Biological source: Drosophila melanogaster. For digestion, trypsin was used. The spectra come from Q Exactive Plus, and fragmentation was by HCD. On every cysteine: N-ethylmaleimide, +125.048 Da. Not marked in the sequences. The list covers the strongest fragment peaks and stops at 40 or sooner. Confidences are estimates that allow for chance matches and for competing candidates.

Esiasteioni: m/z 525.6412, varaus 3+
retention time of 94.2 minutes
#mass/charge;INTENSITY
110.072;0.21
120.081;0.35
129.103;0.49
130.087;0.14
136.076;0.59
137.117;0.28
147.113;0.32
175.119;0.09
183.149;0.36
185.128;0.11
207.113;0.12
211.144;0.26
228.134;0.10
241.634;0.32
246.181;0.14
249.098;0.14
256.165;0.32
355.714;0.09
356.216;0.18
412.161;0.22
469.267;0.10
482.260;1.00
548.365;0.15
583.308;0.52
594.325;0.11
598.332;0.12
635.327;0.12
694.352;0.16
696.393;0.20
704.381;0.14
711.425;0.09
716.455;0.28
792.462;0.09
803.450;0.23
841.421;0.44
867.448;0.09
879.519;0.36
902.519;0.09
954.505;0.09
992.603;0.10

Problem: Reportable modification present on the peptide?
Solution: Yes, this peptide carries a heavy SILAC label on K2 and a heavy SILAC label on R14.

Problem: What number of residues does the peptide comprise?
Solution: The peptide is 14 residues long.

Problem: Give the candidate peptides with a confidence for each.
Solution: AK[Label:13C(6)15N(2)]LNLPAYLTPEAR[Label:13C(6)15N(4)]
Assignment confidence: 99%
Other possibilities: nothing close

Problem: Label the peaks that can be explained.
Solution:
- y4+, 482.260
- imm Y, 136.076
- y5+, 583.308
- b8+, 879.519
- LP-CO internal, 183.149
- y2+, 256.165
- y4++, 241.634
- b7+, 716.455
- LP internal, 211.144
- y6+, 696.393
- b5+, 548.365
- y1+, 185.128
- b9+, 992.603
- LN internal, 228.134

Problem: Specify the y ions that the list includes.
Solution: y1, y2, y4, y5 and y6.